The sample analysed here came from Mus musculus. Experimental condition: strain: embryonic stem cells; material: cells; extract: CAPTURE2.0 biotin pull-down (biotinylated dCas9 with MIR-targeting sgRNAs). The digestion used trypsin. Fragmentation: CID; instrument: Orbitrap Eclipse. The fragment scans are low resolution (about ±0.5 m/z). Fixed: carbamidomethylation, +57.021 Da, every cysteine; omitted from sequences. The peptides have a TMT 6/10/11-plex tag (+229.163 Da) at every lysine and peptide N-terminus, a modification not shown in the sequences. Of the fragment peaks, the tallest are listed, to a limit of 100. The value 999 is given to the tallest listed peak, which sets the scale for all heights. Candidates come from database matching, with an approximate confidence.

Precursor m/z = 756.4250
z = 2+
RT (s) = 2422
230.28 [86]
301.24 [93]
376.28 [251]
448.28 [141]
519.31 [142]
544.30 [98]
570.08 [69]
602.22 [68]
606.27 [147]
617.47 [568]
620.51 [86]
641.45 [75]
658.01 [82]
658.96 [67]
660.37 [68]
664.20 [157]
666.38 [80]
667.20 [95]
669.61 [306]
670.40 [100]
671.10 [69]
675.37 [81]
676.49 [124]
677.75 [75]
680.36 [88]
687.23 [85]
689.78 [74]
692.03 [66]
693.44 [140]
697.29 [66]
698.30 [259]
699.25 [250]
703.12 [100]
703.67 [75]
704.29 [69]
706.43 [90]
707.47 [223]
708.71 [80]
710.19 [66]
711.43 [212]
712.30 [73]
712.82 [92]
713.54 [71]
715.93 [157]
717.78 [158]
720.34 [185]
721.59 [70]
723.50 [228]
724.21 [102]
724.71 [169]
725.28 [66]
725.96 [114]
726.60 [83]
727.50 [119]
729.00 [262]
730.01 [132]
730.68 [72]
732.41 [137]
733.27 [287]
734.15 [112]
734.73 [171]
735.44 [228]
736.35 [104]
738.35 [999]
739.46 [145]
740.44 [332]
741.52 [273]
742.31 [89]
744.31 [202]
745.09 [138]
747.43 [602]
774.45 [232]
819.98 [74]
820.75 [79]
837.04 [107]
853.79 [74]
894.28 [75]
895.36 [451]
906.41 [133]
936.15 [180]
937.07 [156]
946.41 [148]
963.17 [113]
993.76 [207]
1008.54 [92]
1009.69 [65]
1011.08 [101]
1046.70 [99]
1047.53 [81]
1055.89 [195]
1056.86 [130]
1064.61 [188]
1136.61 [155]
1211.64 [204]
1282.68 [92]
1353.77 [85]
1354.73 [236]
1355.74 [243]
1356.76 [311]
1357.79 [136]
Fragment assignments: y1+ = 376.28 | y3+ = 617.47 | y4+ = 732.41 | y6+ = 906.41 | y8+ = 1064.61 | y9+ = 1211.64 | b1+ = 301.24 | b2+ = 448.28 | b3+ = 519.31 | b4+ = 606.27 | b5+ = 693.44 | b7+ = 895.36 | b8+ = 1008.54 | b9+ = 1136.61 | b5-H2O+ = 675.37 | p-H2O++ = 747.43 | b8+ M+1 = 1009.69
Proposed sequence: AFASSSDLQK (prob. 99%)
Modified residues: only the fixed ones
Formula: C61[13C]8H112N14[15N]2O21
Monoisotopic mass: 1510.8397 Da
Matched intensity: 23%
Neutral mass: 1510.835 Da